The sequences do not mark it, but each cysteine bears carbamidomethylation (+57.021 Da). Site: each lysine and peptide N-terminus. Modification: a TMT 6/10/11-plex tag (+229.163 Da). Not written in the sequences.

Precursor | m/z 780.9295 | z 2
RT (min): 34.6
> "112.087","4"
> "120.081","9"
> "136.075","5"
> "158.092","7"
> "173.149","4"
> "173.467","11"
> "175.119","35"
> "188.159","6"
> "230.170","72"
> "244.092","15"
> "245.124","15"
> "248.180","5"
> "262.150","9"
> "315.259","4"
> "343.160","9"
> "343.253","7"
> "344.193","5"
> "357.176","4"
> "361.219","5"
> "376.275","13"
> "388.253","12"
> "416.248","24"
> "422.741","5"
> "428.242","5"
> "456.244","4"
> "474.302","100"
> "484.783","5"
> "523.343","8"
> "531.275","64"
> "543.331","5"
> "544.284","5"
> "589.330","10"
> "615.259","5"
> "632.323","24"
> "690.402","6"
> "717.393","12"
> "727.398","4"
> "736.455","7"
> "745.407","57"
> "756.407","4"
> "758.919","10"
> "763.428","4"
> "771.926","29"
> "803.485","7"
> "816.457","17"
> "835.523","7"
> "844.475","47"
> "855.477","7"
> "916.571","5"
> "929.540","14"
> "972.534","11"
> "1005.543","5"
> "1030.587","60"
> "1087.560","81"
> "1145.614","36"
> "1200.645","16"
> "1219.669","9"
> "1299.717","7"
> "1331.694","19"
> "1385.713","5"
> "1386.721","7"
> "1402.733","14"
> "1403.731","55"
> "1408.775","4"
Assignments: 175.119 = y1 | 262.150 = y2 | 361.219 = y3 | 474.302 = y4 | 589.330 = y5 | 717.393 = y6 | 816.457 = y7 | 929.540 = y8 | 1030.587 = y9 | 1145.614 = y10 | 416.248 = b1 | 531.275 = b2 | 632.323 = b3 | 745.407 = b4 | 844.475 = b5 | 972.534 = b6 | 1087.560 = b7 | 1200.645 = b8 | 1299.717 = b9 | 158.092 = y1-NH3 | 245.124 = y2-NH3 | 344.193 = y3-NH3 | 727.398 = b4-H2O | 388.253 = a1 | 771.926 = precursor-H2O 2+ | 244.092 = int(QD) | 343.160 = int(VQD) | 357.176 = int(QDL) | 456.244 = int(LVQD) | 112.087 = immonium R-NH3 | 230.170 = whole tag
Hits:
- WDTLVQDLVSR, 99%
Calculated mass: 1559.8510 Da
Precursor mass error: -4.2 ppm
Explained intensity: 75%
Bonds covered: 10 of 10
Protein: Importin N-terminal domain-containing protein (CTHT_0061850, G0SFF4)
Residues: 122-132
Protein's organism: Chaetomium thermophilum
Residues whose order the peaks leave open: none

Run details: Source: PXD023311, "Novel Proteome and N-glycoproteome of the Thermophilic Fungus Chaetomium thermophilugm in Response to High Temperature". The origin of the sample is Thermochaetoides thermophila. Sample conditions: strain: CGMCC 3.17990; material: mycelium; medium: CCM medium; time: 3 days growth; temperature: 30, 50 and 55 °C mixed in one TMT set; fraction: 13. Digestion of the proteins employed trypsin. Instrument: Q Exactive Plus, HCD.